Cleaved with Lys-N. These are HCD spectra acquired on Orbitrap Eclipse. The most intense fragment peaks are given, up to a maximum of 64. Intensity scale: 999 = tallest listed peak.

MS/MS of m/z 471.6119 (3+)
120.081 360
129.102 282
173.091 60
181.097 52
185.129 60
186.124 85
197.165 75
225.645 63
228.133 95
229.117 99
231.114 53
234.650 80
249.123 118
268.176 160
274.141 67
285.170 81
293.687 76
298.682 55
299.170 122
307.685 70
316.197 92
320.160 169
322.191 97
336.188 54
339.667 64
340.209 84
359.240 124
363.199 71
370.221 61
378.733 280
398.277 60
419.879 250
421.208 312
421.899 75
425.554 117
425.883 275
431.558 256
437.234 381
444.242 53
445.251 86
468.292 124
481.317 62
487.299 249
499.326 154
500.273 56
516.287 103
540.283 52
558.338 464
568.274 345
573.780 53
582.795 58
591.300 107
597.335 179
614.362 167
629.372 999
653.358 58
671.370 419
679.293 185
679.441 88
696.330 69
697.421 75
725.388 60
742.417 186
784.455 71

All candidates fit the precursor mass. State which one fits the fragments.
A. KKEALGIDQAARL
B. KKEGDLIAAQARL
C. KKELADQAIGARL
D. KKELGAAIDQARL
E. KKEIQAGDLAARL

Result: B, KKEGDLIAAQARL. Matching the b and y ions to the spectrum gives 3 for A, 8 for B, 3 for C, 4 for D and 3 for E.

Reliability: very high
Explained peaks: b2²⁺ 129.102 | b6²⁺ 336.188 | y3 359.240 | y4 487.299 | y5 558.338 | y6 629.372 | b6-H2O 653.358 | b6 671.370 | b7 784.455